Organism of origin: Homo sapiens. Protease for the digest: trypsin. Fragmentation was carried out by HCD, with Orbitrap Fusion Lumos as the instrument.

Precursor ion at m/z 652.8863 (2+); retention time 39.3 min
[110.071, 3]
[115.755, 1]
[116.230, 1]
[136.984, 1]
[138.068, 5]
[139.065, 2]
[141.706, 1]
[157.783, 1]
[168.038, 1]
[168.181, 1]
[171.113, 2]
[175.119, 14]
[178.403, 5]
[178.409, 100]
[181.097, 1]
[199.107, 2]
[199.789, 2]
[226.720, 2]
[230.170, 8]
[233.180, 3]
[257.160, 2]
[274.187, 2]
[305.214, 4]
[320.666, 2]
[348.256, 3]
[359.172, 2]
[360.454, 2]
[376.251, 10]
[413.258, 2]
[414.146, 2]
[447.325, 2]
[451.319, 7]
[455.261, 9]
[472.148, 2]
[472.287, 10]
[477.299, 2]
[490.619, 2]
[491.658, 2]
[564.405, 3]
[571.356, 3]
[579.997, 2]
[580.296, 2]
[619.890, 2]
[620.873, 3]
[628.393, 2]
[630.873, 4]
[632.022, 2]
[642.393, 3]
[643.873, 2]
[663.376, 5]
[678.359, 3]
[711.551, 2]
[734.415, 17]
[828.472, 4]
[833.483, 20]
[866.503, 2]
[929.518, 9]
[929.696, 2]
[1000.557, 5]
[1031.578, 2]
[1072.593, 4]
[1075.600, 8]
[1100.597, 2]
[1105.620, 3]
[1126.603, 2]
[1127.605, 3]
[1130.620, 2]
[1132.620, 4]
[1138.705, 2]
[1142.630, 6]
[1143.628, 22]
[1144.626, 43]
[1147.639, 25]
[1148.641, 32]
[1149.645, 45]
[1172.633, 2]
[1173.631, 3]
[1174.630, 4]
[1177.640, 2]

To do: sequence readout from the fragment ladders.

The precursor is at m/z 652.8863, its charge is 2+, and its neutral mass is 1303.758 Da.

Reading from the C-terminal end, the y series starts at water plus a proton (19.018):
y1 175.119: +156.101 = R
y2 274.187: +99.068 = V
y4 472.287: +198.100 = tentatively P + T, order unknown
y5 571.356: +99.069 = V
y6 642.393: +71.037 = A
y7 828.472: +186.079 = W
y8 929.518: +101.046 = T
Delta (MH+ - last y): 375.25 = A with the terminal +304.21

Start at 1.007 (a proton) and follow the b series from the N-terminus:
b1 376.251: +375.244 = A with the terminal +304.21
b2 477.299: +101.048 = T
b3 663.376: +186.077 = W
b4 734.415: +71.039 = A
b5 833.483: +99.068 = V
b7 1031.578: +198.095 = tentatively P + T, order unknown
Remainder from the last b ion to MH+ minus water: 255.18 = tentatively R + V, order unknown

Putting the steps together: [TMTpro]-ATWAV<198.095>VR. This is not a full sequence.

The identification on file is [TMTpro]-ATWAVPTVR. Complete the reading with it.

PT accounts for the 198.095 gap (calc. 198.100).
The peptide's calculated mass is 1303.757 Da.

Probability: 99%
Marked peaks: 175.119: y1; 257.160: y2-NH3; 274.187: y2; 305.214: intact tag; 348.256: a1; 359.172: int. TWA; 376.251: b1; 455.261: y4-NH3; 472.287: y4; 477.299: b2; 571.356: y5; 642.393: y6; 663.376: b3; 734.415: b4; 828.472: y7; 833.483: b5; 929.518: y8; 1031.578: b7